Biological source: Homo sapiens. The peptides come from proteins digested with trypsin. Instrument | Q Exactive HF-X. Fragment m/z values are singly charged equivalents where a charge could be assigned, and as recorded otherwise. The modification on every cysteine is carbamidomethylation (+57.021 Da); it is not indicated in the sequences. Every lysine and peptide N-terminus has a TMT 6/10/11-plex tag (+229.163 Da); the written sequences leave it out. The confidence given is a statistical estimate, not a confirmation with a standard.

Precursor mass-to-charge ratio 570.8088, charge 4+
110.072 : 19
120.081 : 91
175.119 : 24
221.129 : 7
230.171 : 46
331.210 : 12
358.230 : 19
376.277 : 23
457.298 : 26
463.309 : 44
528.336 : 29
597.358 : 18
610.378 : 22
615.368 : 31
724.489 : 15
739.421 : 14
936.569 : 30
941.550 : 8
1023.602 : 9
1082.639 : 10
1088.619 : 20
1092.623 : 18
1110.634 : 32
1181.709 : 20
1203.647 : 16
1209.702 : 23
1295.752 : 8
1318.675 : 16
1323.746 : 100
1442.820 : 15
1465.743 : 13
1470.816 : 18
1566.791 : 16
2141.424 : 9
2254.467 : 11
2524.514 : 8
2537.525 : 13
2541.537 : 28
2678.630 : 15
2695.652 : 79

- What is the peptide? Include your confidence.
  GAVASVTFDDFHKNSAR
Assignment confidence: almost certain, 99%

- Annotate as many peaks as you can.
  110.072 imm H
120.081 imm F
175.119 y1
230.171 whole tag
358.230 b2
457.298 b3
528.336 b4
597.358 b5-H2O
615.368 b5
941.550 y6
1088.619 y7
1203.647 y8
1318.675 y9
1465.743 y10
1566.791 y11